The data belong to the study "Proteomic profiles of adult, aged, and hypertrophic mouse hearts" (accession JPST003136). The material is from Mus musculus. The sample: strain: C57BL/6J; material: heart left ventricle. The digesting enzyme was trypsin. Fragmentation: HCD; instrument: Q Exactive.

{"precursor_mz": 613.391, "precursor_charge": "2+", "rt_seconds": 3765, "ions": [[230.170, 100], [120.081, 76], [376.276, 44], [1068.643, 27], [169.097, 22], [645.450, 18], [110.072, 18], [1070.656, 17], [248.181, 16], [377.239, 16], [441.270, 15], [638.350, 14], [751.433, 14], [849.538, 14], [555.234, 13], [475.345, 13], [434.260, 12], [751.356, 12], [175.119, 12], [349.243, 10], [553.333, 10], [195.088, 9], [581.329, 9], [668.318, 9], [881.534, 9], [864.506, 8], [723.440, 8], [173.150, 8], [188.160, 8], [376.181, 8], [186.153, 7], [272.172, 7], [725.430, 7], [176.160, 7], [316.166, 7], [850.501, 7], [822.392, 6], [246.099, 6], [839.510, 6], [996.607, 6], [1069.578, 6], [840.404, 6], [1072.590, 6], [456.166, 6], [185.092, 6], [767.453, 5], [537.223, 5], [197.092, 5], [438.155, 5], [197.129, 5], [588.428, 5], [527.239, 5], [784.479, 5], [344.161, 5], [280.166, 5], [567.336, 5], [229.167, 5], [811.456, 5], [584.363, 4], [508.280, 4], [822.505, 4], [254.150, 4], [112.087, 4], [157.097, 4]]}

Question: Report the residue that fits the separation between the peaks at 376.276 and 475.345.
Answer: For a gap of 99.069, the match is valine (V), with residue mass 99.068.

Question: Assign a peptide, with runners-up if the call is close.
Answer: (+229.16)-FGFGLVK(+229.16) (confidence 99%)

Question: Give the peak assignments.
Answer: 120.08 is imm F, 230.17 is whole tag, 349.24 is a1, 376.28 is y1, 377.24 is b1, 434.26 is b2, 475.35 is y2, 553.33 is a3, 581.33 is b3, 588.43 is y3, 638.35 is b4, 645.45 is y4, 723.44 is a5, 751.43 is b5, 822.51 is a6, 849.54 is y6, 850.50 is b6

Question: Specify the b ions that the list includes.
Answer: b1, b2, b3, b4, b5 and b6.

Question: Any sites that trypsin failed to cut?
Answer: No missed cleavages.

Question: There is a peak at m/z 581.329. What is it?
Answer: m/z 581.329 is assigned as b3, that is, the first 3 residues (FGF), charge 1+.

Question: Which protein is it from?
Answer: Non-selective voltage-gated ion channel VDAC2 (Vdac2, Q60930), residues 34 to 40.